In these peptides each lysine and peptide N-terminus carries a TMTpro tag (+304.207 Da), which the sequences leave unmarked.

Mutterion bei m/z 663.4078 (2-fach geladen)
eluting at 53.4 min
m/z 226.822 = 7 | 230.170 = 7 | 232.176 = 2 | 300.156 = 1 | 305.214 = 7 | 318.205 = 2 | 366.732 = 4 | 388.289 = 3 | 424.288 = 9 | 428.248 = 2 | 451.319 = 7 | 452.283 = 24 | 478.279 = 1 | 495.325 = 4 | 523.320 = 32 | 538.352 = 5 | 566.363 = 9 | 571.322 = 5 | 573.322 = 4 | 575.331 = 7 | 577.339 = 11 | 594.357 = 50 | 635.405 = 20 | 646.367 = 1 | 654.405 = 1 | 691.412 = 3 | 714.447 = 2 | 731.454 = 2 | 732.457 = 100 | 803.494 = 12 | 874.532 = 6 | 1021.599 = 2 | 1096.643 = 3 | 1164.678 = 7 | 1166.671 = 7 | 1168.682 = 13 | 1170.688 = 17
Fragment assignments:
* 451.319 = y1 +K
* 538.352 = y2 +S
* 635.405 = y3 +P
* 732.457 = y4 +P
* 366.732 = y4(2+)
* 803.494 = y5 +A
* 874.532 = y6 +A
* 452.283 = b1 +F
* 523.320 = b2 +A
* 594.357 = b3 +A
* 691.412 = b4 +P
* 714.447 = y4-H2O
* 424.288 = a1
* 495.325 = a2
* 566.363 = a3
* 654.405 = parent-H2O(2+)
* 305.214 = whole tag
Ranking:
1) FAAPPSK [almost certain]
Error: +0.8 ppm

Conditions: The digesting enzyme was trypsin. Acquired on Orbitrap Fusion Lumos.